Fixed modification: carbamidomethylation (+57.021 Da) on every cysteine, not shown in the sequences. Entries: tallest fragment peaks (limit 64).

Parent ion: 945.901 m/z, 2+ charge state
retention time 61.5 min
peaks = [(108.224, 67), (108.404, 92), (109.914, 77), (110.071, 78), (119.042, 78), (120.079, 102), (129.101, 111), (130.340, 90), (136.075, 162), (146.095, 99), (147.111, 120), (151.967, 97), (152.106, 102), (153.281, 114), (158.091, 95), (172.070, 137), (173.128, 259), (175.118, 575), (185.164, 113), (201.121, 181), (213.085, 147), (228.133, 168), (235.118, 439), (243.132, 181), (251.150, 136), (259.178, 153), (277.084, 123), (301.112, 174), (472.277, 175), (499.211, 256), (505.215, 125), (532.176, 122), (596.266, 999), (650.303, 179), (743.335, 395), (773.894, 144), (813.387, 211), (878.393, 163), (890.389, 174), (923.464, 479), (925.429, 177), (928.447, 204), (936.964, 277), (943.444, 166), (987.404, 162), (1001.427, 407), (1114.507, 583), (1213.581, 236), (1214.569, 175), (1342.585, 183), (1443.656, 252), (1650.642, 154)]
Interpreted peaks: {"499.211": "y4", "596.266": "y5", "743.335": "y6", "1001.427": "y8", "1114.507": "y9", "1213.581": "y10", "1443.656": "y12", "172.070": "b2", "301.112": "b3", "890.389": "b8", "532.176": "b5-NH3", "110.071": "H immonium", "120.079": "F immonium"}
Peptide matches:
  GNEM(+15.99)TEVIEEFPHLDD 0.99
Chemical formula: C80H119N19O32S
Calculated mass: 1889.7989 Da
Bonds covered: 9 of 15
Observed mass: 1889.787 Da
Cleavage: one end was not made by the enzyme
Stretches of unproven order: G1-N2, T5-E6, H13-D16

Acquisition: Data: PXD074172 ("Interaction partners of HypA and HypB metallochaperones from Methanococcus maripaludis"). The sample was obtained from Methanococcus maripaludis. The sample: material: Strep-Tactin affinity-purified protein complexes. Protease: trypsin. These spectra were measured on Orbitrap Fusion Lumos.